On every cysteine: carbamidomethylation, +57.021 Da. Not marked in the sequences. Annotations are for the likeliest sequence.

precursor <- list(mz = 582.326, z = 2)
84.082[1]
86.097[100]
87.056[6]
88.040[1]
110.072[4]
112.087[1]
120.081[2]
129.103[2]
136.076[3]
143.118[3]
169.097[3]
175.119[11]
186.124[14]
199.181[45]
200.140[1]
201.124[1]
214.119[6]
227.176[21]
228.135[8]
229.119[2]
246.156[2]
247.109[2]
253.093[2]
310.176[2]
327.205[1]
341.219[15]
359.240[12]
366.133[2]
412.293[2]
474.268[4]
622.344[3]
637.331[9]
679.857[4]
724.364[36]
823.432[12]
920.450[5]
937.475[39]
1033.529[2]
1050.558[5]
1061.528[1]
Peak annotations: {"y1 +R": 175.119, "y2 +A": 246.156, "y3 +I": 359.240, "y4 +D": 474.268, "y5 +Y": 637.331, "y6 +S": 724.364, "y7 +V": 823.432, "y8 +N": 937.475, "y9 +L": 1050.558, "b2 +IL": 227.176, "b3 +N": 341.219, "y8-NH3": 920.450, "y9-NH3": 1033.529, "a2": 199.181, "int NV-CO": 186.124, "int LN-CO": 200.140, "int DI-CO": 201.124, "int NV": 214.119, "int LN": 228.135, "int DI": 229.119, "int LNV": 327.205, "Imm-L/I": 86.097, "Imm-N": 87.056, "Imm-D": 88.040, "Imm-R-NH3": 112.087, "Imm-Y": 136.076}
Peptide: ILNVSYDIAR (0.98)
Modified residues: none | Matched intensity: 92% | Bond coverage: 9 of 9 | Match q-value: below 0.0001 | Species: Paracoccus denitrificans | Observed mass: 1162.637 Da | Residues whose order the peaks leave open: none

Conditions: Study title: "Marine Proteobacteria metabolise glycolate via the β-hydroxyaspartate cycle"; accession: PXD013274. Sample origin: Paracoccus denitrificans PD1222. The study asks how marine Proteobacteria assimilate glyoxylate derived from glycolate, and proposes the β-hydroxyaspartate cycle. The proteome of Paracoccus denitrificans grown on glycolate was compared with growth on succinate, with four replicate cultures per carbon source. Digested with trypsin. The instrument was Q Exactive.